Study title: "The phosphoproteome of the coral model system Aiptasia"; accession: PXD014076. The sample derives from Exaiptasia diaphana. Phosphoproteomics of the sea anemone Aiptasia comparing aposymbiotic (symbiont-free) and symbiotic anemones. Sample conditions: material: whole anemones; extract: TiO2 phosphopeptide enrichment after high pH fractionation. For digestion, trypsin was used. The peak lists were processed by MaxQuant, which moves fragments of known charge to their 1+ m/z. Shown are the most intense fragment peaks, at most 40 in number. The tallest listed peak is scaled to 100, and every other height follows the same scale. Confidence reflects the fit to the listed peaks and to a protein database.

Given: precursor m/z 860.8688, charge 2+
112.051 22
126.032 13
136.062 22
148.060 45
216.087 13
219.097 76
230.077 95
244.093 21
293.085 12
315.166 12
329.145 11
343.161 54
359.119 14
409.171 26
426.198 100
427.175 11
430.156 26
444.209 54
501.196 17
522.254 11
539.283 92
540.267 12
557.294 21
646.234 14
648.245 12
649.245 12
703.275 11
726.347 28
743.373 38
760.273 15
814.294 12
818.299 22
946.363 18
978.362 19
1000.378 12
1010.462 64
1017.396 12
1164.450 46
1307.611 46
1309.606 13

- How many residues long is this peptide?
  15 residues.

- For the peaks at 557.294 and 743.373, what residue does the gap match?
  With a residue mass of 186.079, tryptophan (W) matches the gap of 186.079.

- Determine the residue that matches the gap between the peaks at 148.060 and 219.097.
  Measured gap 71.037 versus residue mass 71.037: a match to alanine (A).

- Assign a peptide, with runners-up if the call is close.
  DNLTLWNSEADDQAE, 99%

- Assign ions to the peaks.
  148.060 → y(1)
219.097 → y(2)
230.077 → b(2)
244.093 → internal-DQ
315.166 → a(3)
329.145 → y(3)-H2O
343.161 → b(3)
359.119 → internal-DDQ
426.198 → b(4)-H2O
430.156 → internal-ADDQ
444.209 → b(4)
539.283 → b(5)-H2O
540.267 → b(5)-NH3
557.294 → b(5)
648.245 → y(6)
726.347 → b(6)-NH3
743.373 → b(6)
978.362 → y(9)
1164.450 → y(10)

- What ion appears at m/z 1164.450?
  The annotation at m/z 1164.450 is y(10), which stands for the last 10 residues (WNSEADDQAE), charge 1+.

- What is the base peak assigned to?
  m/z 426.198 corresponds to b(4)-H2O, i.e. the first 4 residues (DNLT), charge 1+ after loss of water.

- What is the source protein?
  14-3-3 domain-containing protein (A0A913XFA6), residues 229 to 243; the same sequence is also encoded elsewhere (other genes: 1).